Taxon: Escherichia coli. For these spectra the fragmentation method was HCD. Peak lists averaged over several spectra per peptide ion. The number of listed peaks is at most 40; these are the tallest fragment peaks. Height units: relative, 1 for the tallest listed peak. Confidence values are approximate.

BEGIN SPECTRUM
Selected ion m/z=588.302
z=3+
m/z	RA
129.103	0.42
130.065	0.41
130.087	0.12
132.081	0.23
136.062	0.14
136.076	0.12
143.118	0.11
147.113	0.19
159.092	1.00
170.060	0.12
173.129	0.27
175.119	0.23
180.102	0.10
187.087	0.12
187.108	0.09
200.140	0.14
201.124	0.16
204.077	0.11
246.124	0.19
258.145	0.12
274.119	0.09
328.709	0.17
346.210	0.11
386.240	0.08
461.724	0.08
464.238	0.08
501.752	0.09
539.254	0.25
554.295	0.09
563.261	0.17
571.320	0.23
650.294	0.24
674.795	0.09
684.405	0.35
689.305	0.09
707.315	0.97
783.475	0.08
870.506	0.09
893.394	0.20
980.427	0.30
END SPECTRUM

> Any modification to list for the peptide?
Yes. Present: carbamidomethylation on C14.

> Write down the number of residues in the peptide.
The peptide is 17 residues long.

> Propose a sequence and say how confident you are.
SGKLQGIVSWGSGC[Carbamidomethyl]AQK [secure]

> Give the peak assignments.
y1-H2O at 129.103; y1-NH3 at 130.087; y1 at 147.113; immonium W at 159.092; internal-VS at 187.108; internal-SW-CO at 246.124; y2-NH3 at 258.145; internal-SW at 274.119; y3 at 346.210; b4 at 386.240; b6-NH3 at 554.295; y5 at 563.261; b6 at 571.320; y6 at 650.294; b7 at 684.405; y7-H2O at 689.305; y7 at 707.315; b8 at 783.475; b9 at 870.506; y8 at 893.394; y9 at 980.427

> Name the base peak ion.
m/z 159.092 is labelled immonium W, which refers to the immonium ion of tryptophan.

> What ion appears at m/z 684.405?
m/z 684.405 = b7; the first 7 residues (SGKLQGI), charge 1+.